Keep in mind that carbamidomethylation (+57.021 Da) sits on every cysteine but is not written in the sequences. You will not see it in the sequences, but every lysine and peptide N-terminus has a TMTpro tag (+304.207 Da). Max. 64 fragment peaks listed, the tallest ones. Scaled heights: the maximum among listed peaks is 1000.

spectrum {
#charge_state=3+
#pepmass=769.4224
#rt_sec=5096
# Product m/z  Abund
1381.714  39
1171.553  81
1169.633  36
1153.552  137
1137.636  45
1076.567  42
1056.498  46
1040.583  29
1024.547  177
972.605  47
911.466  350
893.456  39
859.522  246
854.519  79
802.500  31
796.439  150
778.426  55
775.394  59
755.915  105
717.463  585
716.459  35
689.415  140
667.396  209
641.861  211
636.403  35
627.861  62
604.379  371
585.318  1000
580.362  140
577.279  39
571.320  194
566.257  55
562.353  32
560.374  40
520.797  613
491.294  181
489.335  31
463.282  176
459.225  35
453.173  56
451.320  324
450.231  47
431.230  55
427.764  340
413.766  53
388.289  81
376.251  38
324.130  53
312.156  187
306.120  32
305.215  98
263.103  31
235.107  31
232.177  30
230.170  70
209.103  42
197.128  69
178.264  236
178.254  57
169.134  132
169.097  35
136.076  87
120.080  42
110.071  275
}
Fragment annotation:
585.32: b7++
520.80: b6++
717.46: b3
604.38: b2
911.47: y5
427.76: b4++
451.32: y1
110.07: imm H
641.86: b8++
667.40: y3
491.29: b1
1024.55: y6
463.28: b5++
796.44: y4
580.36: y2
755.92: b10++
305.22: intact tag
854.52: b4
453.17: internal HADE
778.43: y4-H2O
324.13: internal HAD
1137.64: y7
209.10: internal HA
1381.71: y9
893.46: y5-H2O
1169.63: b7
562.35: y2-H2O
1040.58: b6
Proposed sequence: WIIHADELLDESEK (99%)
Formula: C92[13C]14H166N20[15N]4O32; Precursor error: +0.1 ppm; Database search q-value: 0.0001; Protein match: Dystrophin (Dmd, P11531); Residues: 1696-1709; Organism: Mus musculus; Observed mass: 2305.245 Da

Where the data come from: The sample was taken from Mus musculus. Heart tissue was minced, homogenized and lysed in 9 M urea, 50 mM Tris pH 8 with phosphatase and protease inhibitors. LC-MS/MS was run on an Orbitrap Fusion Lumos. Protease: trypsin. Acquired on Orbitrap Fusion Lumos with HCD.